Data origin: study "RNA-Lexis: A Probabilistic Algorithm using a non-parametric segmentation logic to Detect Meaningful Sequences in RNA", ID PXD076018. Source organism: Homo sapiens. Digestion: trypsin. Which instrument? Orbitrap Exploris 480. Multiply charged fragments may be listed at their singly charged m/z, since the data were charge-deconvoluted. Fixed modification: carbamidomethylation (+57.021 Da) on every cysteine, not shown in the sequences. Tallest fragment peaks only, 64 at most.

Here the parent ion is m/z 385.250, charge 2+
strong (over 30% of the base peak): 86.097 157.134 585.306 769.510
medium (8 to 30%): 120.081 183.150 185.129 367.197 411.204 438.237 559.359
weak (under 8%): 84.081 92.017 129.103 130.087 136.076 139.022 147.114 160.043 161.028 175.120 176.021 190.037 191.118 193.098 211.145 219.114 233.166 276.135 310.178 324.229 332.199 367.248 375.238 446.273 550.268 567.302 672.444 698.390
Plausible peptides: {"PLLTGLR": 0.30}
Precursor neutral mass: 768.485 Da
Fragment matches: 86.097 [immonium L/I], 175.120 [y_1], 183.150 [a_2], 211.145 [b_2], 324.229 [b_3], 446.273 [y_4], 559.359 [y_5], 672.444 [y_6]